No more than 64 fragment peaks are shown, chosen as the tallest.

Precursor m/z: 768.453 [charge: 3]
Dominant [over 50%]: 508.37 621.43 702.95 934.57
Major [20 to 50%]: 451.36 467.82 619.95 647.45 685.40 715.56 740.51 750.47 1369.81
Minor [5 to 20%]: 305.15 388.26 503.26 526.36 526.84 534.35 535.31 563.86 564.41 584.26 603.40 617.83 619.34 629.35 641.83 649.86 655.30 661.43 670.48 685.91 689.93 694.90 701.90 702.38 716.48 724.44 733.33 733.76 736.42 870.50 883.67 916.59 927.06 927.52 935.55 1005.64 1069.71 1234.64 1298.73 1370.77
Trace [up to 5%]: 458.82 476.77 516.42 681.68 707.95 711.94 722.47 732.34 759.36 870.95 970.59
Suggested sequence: (tmtpro)-IIALPASVGGDAPTDGLK(tmtpro), confident
Modifications: a TMTpro tag on the N-terminus and a TMTpro tag on K18; Theoretical neutral mass: 2302.3393 Da; Intensity explained: 45%; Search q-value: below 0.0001; Species: Streptomyces formicae; Measured neutral mass: 2302.337 Da
Peak assignments:
m/z 451.36: y1
m/z 467.82: y6(2+)
m/z 563.86: b9(2+)
m/z 564.41: y2
m/z 603.40: y3-H2O
m/z 617.83: y10(2+)
m/z 621.43: y3
m/z 649.86: b11(2+)
m/z 685.40: b12(2+)
m/z 701.90: y12-H2O(2+)
m/z 715.56: b4
m/z 716.48: b4+i
m/z 733.76: b13(2+)
m/z 736.42: y4
m/z 870.50: b16(2+)
m/z 883.67: b6
m/z 916.59: y6-H2O
m/z 927.06: b17(2+)
m/z 934.57: y6
m/z 935.55: y6+i
m/z 970.59: b7
m/z 1005.64: y7
m/z 1069.71: b8
m/z 1234.64: y10
m/z 1298.73: b11
m/z 1369.81: b12
m/z 1370.77: b12+i

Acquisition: The sample is from Streptomyces formicae. Sample details: material: whole-cell biomass; medium: SFM agar; time: 5 days growth. Digestion protease: trypsin. The mass spectrometer used was Orbitrap Eclipse, with CID as the fragmentation method. Fragment m/z values are accurate only to about 0.5.